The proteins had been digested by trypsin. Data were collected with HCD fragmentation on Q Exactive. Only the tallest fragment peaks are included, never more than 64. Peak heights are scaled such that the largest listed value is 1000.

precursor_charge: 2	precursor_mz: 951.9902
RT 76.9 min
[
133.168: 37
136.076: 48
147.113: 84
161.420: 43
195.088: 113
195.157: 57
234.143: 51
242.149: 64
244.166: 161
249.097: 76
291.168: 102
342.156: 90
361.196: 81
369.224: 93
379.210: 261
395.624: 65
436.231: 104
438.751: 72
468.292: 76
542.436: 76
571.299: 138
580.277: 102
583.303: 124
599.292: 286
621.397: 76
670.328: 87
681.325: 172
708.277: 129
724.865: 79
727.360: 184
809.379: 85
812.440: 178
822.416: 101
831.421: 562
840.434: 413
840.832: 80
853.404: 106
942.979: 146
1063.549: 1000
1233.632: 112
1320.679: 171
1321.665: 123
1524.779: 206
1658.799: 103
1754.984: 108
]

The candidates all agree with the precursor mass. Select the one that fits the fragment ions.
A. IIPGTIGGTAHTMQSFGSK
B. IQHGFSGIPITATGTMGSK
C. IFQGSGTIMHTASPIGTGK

B
Matched ions (b and y): 3 for A, 18 for B and 1 for C.

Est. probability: 99%
Peak labels: 147.113 [y1], 195.088 [int. HG], 234.143 [y2], 242.149 [b2], 291.168 [y3], 342.156 [int. HGF], 361.196 [b3-H2O], 379.210 [b3], 436.231 [b4], 580.277 [y6], 583.303 [b5], 670.328 [b6], 681.325 [y7], 727.360 [b7], 812.440 [a8], 822.416 [b8-H2O], 831.421 [y17²⁺], 840.434 [b8], 853.404 [y9], 942.979 [prec-H2O²⁺], 1063.549 [y11], 1233.632 [y13], 1320.679 [y14], 1524.779 [y16]